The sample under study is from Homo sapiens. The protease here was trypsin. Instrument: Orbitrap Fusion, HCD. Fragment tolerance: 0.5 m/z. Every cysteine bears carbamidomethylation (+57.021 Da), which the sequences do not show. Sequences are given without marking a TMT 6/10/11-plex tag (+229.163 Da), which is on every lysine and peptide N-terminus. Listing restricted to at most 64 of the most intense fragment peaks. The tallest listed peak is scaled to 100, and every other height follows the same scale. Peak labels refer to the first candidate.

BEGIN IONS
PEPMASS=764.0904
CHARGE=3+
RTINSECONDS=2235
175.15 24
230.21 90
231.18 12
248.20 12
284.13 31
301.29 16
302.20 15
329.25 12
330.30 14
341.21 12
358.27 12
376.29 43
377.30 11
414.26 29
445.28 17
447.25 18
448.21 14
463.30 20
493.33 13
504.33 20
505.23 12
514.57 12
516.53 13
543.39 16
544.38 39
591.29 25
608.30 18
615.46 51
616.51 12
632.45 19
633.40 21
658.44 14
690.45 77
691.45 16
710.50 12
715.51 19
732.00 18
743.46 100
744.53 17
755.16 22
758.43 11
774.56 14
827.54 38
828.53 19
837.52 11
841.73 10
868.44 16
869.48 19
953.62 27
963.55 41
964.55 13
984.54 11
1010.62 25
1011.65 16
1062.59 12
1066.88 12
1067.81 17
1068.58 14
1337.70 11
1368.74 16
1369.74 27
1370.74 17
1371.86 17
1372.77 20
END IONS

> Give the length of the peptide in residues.
17 residues.

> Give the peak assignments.
330.30 a1; 358.27 b1; 376.29 y1; 377.30 y1 isotope; 414.26 y5^2+; 445.28 b2; 504.33 y2; 544.38 b3; 615.46 b4; 616.51 b4 isotope; 633.40 y3; 690.45 y4; 691.45 y4 isotope; 715.51 a5; 743.46 b5; 744.53 b5 isotope; 758.43 precursor-18^3+; 774.56 y12^2+; 827.54 y5; 828.53 y5 isotope; 953.62 b7; 1010.62 b8; 1011.65 b8 isotope; 1337.70 y10

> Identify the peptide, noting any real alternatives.
- QSVAQPLGPENLHGEQK | 99%

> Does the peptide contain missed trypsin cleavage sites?
None were missed.

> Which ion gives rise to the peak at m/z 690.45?
The ion observed at m/z 690.45 is y4. It represents the last 4 residues (GEQK), charge 1+.

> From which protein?
Ubiquitin carboxyl-terminal hydrolase 20 (USP20, Q9Y2K6), residues 890 to 906.